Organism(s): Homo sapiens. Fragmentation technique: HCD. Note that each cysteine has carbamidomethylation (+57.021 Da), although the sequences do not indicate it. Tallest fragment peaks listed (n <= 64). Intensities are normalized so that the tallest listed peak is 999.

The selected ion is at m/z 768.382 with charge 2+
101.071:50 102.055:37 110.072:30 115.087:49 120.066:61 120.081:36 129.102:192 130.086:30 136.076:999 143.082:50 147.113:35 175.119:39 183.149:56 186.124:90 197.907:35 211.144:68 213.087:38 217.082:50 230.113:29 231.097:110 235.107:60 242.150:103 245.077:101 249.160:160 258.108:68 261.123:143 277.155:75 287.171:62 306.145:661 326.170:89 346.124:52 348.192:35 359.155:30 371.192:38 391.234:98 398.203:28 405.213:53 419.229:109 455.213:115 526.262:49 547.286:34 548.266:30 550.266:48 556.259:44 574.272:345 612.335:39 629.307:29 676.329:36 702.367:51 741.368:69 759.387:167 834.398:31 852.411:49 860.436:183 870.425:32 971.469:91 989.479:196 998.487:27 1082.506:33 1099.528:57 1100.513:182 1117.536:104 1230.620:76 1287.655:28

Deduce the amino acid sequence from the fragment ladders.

The precursor at m/z 768.382, charge 2+, has a neutral mass of 1534.749 Da.

y series | from C-terminus | start H2O + H+ (19.018):
y1 120.066: +101.048 = T
y? 574.272: +454.206 = an unread stretch
y? 702.367: +128.095 = K
y? 759.387: +57.020 = G
y? 860.436: +101.049 = T
y? 989.479: +129.043 = E
y? 1117.536: +128.057 = Q
y? 1230.620: +113.084 = L/I
Last y -> MH+ (whole peptide): 305.14 = an unread stretch

Reading the b ions from the N-terminus, with a proton (1.007) as the start:
b2 143.082: +142.075 = maybe A + A
b3 306.145: +163.063 = Y
b4 419.229: +113.084 = L/I
b5 547.286: +128.057 = Q
b6 676.329: +129.043 = E
b8 834.398: +158.069 = a gap, perhaps A + S, or G + T
b? 1287.655: +453.257 = an unread stretch
How far from the last b ion to MH+ minus water? 230.09 = a gap, perhaps E + T, or M + V

b 1287.655 plus y 574.272 differs from the neutral mass plus two protons by 325.16 = an unread stretch
b 1287.655 plus y 120.066 differs from the neutral mass plus two protons by 129.04 = E

So far the sequence reads (142.075 Da)YLQETGK(325.16 Da)ET, with masses in place of the unread parts. Mass does not tell L from I, so L stands for either.

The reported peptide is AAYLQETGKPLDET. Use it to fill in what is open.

The gap of 142.075 is AA, calculated 142.074.
The gap of 325.16 is PLD, calculated 325.164.
The peptide's calculated mass is 1534.752 Da.

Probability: 0.99
Identified fragments:
* 120.066 = y1+
* 574.272 = y5+
* 702.367 = y6+
* 759.387 = y7+
* 860.436 = y8+
* 989.479 = y9+
* 1117.536 = y10+
* 1230.620 = y11+
* 143.082 = b2+
* 306.145 = b3+
* 419.229 = b4+
* 547.286 = b5+
* 676.329 = b6+
* 834.398 = b8+
* 1287.655 = b12+
* 102.055 = y1-H2O+
* 231.097 = y2-H2O+
* 346.124 = y3-H2O+
* 556.259 = y5-H2O+
* 371.192 = y7-H2O++
* 971.469 = y9-H2O+
* 1099.528 = y10-H2O+
* 1100.513 = y10-NH3+
* 550.266 = y10-H2O++
* 115.087 = a2+
* 391.234 = a4+
* 183.149 = internal PL-CO
* 186.124 = internal GK
* 211.144 = internal PL
* 217.082 = internal DE-CO
* 230.113 = internal QE-CO
* 235.107 = internal AY
* 242.150 = internal LQ
* 245.077 = internal DE
* 249.160 = internal YL-CO
* 258.108 = internal QE
* 277.155 = internal YL
* 287.171 = internal TGK
* 326.170 = internal PLD
* 348.192 = internal AYL
* 359.155 = internal QET
* 405.213 = internal YLQ
* 455.213 = internal PLDE
* 101.071 = imm Q
* 136.076 = imm Y